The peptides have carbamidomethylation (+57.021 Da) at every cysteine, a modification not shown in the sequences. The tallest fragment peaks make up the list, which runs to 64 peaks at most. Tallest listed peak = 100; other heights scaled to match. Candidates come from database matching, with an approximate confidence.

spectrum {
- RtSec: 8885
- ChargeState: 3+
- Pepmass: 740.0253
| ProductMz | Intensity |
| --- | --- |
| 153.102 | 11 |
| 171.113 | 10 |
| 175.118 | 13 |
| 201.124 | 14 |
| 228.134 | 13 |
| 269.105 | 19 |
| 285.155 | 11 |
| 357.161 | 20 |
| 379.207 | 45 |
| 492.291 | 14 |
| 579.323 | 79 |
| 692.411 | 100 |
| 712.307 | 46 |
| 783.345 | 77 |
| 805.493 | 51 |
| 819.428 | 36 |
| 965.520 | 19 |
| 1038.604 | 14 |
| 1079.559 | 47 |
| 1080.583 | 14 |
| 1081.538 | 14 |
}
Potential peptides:
  MHNSLEAPMQNCIISIFGR (confident)
Formula: C94H152N28O28S3 | Monoisotopic mass: 2217.0493 Da | Cleavages seen: 11 of 18 | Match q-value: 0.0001 | Observed mass: 2217.054 Da
Assignments: 692.41: y6, 579.32: y5, 783.35: b7, 805.49: y7, 1079.56: y9, 712.31: b6, 379.21: y3, 357.16: int(PMQ), 269.11: b2, 965.52: y8, 201.12: int(SL), 492.29: y4, 175.12: y1

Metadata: Enzyme used for proteolysis: trypsin. Mass spectrometer: Q Exactive Plus.